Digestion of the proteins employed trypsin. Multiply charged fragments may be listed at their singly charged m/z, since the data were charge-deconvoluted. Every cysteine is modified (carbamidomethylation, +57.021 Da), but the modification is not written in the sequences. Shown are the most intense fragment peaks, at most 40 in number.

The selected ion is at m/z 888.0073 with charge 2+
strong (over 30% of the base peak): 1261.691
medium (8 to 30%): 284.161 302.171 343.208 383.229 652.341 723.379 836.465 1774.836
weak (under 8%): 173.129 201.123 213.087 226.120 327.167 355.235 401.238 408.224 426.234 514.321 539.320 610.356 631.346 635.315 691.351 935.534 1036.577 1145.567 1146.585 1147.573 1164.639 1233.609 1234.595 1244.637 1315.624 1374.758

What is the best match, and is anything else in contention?
1. SLTVIPQTVLAPPDARP (0.99)

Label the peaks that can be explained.
a2: 173.13
b2: 201.12
PD internal: 213.09
PQ internal: 226.12
b3-H2O: 284.16
b3: 302.17
PQT internal: 327.17
y3: 343.21
b4-H2O: 383.23
b4: 401.24
PQTV internal: 426.23
b5: 514.32
PQTVL internal: 539.32
PQTVLA internal: 610.36
y12^2: 631.35
y6-NH3: 635.32
y6: 652.34
y7: 723.38
y8: 836.47
y9: 935.53
y10: 1036.58
y11: 1164.64
y12: 1261.69
y13: 1374.76

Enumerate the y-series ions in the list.
y3, y6, y7, y8, y9, y10, y11, y12 and y13.

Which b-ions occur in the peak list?
b2, b3, b4 and b5.

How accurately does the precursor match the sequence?
From the calculated m/z, 888.0067, an error of +0.7 ppm follows.